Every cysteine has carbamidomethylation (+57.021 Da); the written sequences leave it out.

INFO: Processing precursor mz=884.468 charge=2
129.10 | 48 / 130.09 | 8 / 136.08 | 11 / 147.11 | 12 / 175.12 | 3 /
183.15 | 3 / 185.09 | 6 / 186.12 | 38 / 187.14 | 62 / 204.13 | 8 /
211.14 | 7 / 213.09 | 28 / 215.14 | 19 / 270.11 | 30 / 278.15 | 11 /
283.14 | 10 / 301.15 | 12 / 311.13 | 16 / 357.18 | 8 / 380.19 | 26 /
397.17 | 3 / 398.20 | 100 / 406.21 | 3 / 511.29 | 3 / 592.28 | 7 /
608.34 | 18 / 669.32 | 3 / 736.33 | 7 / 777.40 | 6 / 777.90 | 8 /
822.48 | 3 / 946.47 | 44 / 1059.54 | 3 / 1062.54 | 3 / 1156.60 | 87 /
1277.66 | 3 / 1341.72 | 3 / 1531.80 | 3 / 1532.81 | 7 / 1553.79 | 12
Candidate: TLPDGKPLPLSNEQMK 99%
Molecular formula: C77H130N20O25S; Bond coverage: 9 of 15; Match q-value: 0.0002; Species: Escherichia coli; Precursor neutral mass: 1766.921 Da
Annotation:
129.10 y1-H2O
130.09 y1-NH3
147.11 y1
183.15 internal LP-CO
185.09 internal PD-CO
186.12 internal GK
187.14 a2
211.14 internal LP
213.09 internal PD
215.14 b2
270.11 internal PDG
278.15 y2
301.15 internal DGK
398.20 internal PDGK
406.21 y3
608.34 b12-H2O^2
669.32 internal PLSNEQ
736.33 y6
777.40 y14^2
777.90 y14^2 isotope
822.48 b8
946.47 y8
1059.54 y9
1156.60 y10
1341.72 y12
1553.79 y14

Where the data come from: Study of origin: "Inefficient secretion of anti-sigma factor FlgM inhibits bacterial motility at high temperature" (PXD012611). The sample was taken from Escherichia coli. Experimental condition: run type: fraction series; material: cells; pool: peptides of all growth temperatures (37°C and 42°C); extract: high pH reversed-phase peptide fraction. Peptides were produced with trypsin as the protease. Instrument used: Q Exactive.